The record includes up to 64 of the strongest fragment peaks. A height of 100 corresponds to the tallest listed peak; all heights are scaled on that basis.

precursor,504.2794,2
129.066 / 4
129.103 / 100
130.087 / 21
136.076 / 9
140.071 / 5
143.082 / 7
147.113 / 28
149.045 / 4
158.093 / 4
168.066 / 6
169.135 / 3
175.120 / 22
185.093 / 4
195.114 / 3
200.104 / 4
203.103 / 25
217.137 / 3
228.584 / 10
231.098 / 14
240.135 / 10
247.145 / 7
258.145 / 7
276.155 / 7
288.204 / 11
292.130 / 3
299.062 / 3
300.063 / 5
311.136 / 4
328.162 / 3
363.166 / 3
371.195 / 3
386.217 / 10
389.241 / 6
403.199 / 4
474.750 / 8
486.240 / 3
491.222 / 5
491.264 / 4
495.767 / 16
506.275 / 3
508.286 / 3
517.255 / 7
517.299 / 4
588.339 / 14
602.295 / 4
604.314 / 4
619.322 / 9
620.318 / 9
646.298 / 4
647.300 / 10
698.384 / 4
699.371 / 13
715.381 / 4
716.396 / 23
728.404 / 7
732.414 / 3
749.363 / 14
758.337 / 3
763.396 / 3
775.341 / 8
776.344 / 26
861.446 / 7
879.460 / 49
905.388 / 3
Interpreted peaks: 147.11 y1; 276.16 y2; 389.24 y3; 517.30 y4; 588.34 y5; 716.40 y6; 879.46 y7; 491.26 b4; 619.32 b5; 861.45 b7; 129.10 y1-H2O; 130.09 y1-NH3; 258.15 y2-H2O; 698.38 y6-H2O; 699.37 y6-NH3; 403.20 b3-NH3; 602.30 b5-NH3; 715.38 b6-NH3; 495.77 prec-NH3^2; 328.16 internal QAQ; 363.17 internal YQA; 371.20 internal QLE; 136.08 immonium Y
Matches:
1) KYQAQLEK (almost certain, 99%)
Mods: none
Chemical formula: C45H74N12O14
Explained intensity: 53%
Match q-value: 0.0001
Species: Homo sapiens
Precursor neutral mass: 1006.544 Da
Order not fixed by the main ion series: none

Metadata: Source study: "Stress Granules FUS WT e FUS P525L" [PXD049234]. Material from Homo sapiens was analysed. The study characterises the protein content of stress granules in a neural human cell model carrying wild-type FUS or the ALS-linked FUS P525L mutant. Stress granules induced by arsenite were immunoprecipitated through GFP-tagged G3BP1, with beads-only controls, in triplicate. Enzymatic digestion was performed using trypsin. The spectra come from Orbitrap Exploris 480, and fragmentation was by HCD.